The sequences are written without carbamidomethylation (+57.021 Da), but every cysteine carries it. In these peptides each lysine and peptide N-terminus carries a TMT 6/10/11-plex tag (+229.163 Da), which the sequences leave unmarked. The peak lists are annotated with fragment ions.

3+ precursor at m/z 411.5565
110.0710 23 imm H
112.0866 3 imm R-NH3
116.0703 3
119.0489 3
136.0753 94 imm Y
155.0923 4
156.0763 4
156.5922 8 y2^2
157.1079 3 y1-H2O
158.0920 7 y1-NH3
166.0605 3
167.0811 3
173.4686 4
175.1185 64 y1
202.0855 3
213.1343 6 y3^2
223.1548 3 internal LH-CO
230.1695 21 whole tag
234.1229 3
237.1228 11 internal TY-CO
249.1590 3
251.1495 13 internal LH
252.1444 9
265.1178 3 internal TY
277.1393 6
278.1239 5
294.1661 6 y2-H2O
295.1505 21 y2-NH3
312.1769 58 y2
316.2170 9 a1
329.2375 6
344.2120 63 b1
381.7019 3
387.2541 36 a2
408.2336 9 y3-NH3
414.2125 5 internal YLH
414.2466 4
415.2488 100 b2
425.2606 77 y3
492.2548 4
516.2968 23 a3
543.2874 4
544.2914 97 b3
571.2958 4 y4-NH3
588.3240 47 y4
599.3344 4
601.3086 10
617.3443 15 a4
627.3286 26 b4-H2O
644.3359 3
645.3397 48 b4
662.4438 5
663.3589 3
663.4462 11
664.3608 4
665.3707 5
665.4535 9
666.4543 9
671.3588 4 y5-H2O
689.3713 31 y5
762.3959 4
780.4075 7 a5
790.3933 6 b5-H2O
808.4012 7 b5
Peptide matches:
1. NAETYLHR - 99%
Elemental formula: C51[13C]4H86N15[15N]O16
Precursor error: -2.9 ppm
Share of listed intensity explained: 87%
Cleavages seen: 7 of 7
Protein match: ATP-dependent RNA helicase DHH1 (CTHT_0018310, G0S2S5)
Residues: 359-366

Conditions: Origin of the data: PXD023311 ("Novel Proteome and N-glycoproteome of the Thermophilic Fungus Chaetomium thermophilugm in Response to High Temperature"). The analysed material came from Thermochaetoides thermophila. Sample conditions: strain: CGMCC 3.17990; material: mycelium; medium: CCM medium; time: 3 days growth; temperature: 30, 50 and 55 °C mixed in one TMT set; fraction: 18. The protease here was trypsin. The mass spectrometer used was Q Exactive Plus, with HCD as the fragmentation method.